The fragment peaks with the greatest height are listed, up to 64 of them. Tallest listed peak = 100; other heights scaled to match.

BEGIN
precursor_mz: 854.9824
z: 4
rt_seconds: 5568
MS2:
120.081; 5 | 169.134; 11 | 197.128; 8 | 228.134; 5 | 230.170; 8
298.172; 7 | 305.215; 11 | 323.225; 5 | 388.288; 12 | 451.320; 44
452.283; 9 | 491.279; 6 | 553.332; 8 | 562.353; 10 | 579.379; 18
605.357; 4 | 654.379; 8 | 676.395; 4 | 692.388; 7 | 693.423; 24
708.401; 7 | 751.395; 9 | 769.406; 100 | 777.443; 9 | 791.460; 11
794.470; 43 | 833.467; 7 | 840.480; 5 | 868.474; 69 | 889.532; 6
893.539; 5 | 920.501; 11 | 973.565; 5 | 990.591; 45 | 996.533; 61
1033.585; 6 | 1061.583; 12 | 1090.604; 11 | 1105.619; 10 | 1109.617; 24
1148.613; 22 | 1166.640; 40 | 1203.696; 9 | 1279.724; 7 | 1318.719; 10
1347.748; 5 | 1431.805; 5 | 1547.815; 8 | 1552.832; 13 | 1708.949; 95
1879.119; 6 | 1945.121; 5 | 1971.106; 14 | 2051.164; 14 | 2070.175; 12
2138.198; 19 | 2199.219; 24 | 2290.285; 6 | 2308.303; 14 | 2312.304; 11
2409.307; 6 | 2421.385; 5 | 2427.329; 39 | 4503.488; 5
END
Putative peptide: (tmtpro)-FTTDVQLGISGDK(tmtpro)VEIDPVTNQK(tmtpro)
Probability correct: 99%
Other contenders: nothing close
Modifications: a TMTpro tag on the N-terminus, a TMTpro tag on K13 and a TMTpro tag on K23
Elemental formula: C133[13C]21H253N31[15N]6O48
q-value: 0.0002
Taxon: Rattus norvegicus
Residues whose order the peaks leave open: G11-D12
Peak annotations: 120.081 = immonium F, 169.134 = internal PV-CO, 197.128 = internal PV, 228.134 = internal VQ, 305.215 = intact tag, 451.320 = y1, 452.283 = b1, 553.332 = b2, 562.353 = y2-NH3, 579.379 = y2, 605.357 = internal GDK(tmtpro), 654.379 = b3, 676.395 = y3-NH3, 692.388 = internal SGDK(tmtpro), 693.423 = y3, 751.395 = b4-H2O, 769.406 = b4, 777.443 = y4-NH3, 794.470 = y4, 840.480 = a5, 868.474 = b5, 893.539 = y5, 973.565 = y6-NH3, 990.591 = y6, 996.533 = b6, 1105.619 = y7, 1109.617 = b7, 1166.640 = b8, 1279.724 = b9, 1347.748 = y9, 1879.119 = y11, 1971.106 = b13, 2051.164 = y13, 2070.175 = b14, 2138.198 = y14, 2199.219 = b15, 2290.285 = y16-H2O, 2308.303 = y16, 2312.304 = b16, 2409.307 = b17-H2O, 2421.385 = y17, 2427.329 = b17

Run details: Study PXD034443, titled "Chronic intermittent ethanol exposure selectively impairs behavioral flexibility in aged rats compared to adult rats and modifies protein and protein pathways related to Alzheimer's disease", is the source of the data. organism=Rattus norvegicus. Sample details: material: hippocampus; time: young adult (8 weeks old at start); tmt mix: ethanol gavage and water gavage rats; fraction: 5. Peptides were generated by digestion with trypsin. Instrument of acquisition: Q Exactive HF.